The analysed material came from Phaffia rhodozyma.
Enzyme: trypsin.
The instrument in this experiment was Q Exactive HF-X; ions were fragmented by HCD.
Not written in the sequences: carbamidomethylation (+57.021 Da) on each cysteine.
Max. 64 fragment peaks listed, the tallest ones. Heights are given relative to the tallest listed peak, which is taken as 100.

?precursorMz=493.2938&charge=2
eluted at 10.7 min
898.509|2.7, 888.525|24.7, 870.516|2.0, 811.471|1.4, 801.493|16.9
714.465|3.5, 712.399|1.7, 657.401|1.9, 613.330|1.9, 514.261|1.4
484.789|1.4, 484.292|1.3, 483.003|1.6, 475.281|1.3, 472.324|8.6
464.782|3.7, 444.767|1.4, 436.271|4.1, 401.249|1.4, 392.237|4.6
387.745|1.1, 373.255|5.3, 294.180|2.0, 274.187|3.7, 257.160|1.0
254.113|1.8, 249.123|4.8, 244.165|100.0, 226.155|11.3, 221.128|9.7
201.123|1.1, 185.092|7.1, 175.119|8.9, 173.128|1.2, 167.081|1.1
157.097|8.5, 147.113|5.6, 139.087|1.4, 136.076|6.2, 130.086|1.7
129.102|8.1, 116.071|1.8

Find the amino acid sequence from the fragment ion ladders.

Precursor (2+) at m/z 493.2938: neutral mass 984.573 Da.

The y ions, taken from the C-terminus, build up from water plus a proton (19.018):
y1 175.119: +156.101 = R
y2 274.187: +99.068 = V
y3 373.255: +99.068 = V
y4 472.324: +99.069 = V
y(n) 714.465: +242.141 = a gap, perhaps E + L/I, or K + N
y(n) 801.493: +87.028 = S
y(n) 888.525: +87.032 = S
Step from the last y ion to MH+: 97.06 = P

b series from the N-terminal end, starting value H+ (1.007):
b2 185.092: +184.085 = a gap, perhaps P + S
b(n) 514.261: +329.169 = a stretch of undetermined residues
b(n) 613.330: +99.069 = V
b(n) 712.399: +99.069 = V
b(n) 811.471: +99.072 = V
Final b -> MH+ less water: 156.10 = R

These steps get as far as PSS[242.141 Da]VVVR, leaving the gaps open.

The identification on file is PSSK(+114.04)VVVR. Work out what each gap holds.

K(+114.04) weighs 242.138, for the gap of 242.141.
Whole peptide: calculated 984.572 Da, measured 984.573.

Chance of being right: 99%
Labelled peaks: y1 (175.119), y2 (274.187), y3 (373.255), y4 (472.324), y5 (714.465), y6 (801.493), y6++ (401.249), y7 (888.525), y7++ (444.767), b2 (185.092), b4 (514.261), b5 (613.330), b6 (712.399), b7 (811.471), y2-NH3 (257.160), y7-H2O (870.516), b2-H2O (167.081), b3-H2O (254.113), b4-NH3++ (249.123), a2 (157.097), parent-H2O++ (484.292), parent-H2O++ 13C (484.789)